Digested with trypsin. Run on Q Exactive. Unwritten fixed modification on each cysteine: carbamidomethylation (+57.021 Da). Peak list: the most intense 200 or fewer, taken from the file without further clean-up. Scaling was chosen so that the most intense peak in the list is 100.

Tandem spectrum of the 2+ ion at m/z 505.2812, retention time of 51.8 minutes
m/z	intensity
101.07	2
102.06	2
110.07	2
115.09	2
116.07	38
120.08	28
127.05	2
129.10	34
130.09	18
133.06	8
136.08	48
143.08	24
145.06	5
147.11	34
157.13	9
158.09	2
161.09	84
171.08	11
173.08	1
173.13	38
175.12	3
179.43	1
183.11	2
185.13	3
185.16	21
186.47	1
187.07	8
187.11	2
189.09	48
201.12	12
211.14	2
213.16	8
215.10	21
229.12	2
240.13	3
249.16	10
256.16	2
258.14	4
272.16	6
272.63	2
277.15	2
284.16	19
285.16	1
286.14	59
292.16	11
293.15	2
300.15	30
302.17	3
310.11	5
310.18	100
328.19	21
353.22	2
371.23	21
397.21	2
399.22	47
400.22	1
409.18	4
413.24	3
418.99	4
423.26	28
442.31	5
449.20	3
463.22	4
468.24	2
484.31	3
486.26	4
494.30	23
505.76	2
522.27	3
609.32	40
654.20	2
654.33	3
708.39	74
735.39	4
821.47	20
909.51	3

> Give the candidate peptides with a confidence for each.
TSIVDAIYK
Posterior probability: 99%

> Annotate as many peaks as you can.
129.10	y1-18
130.09	y1-17
136.08	Imm-Y
147.11	y1
157.13	int AI-28
161.09	a2
171.08	b2-18
173.13	int SI-28
183.11	int SI-18
185.13	int AI
185.16	int IV-28
187.07	int DA
187.11	int VD-28
189.09	b2
201.12	int SI
213.16	int IV
215.10	int VD
249.16	int IY-28
277.15	int IY
284.16	b3-18
285.16	b3-18+i
286.14	int VDA
292.16	y2-18
293.15	y2-17
300.15	int DAI
302.17	b3
310.18	y2
328.19	int IVD
399.22	int IVDA
400.22	int IVDA+i
423.26	y3
463.22	int DAIY
494.30	y4
609.32	y5
708.39	y6
821.47	y7

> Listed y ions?
y1, y2, y3, y4, y5, y6 and y7.

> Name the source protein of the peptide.
Integration host factor subunit beta (HMPREF9195_02101, A0AA87NR92, Treponema medium), residues 13 to 21.

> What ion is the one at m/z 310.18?
m/z 310.18, ion y2, the last 2 residues (YK), charge 1+.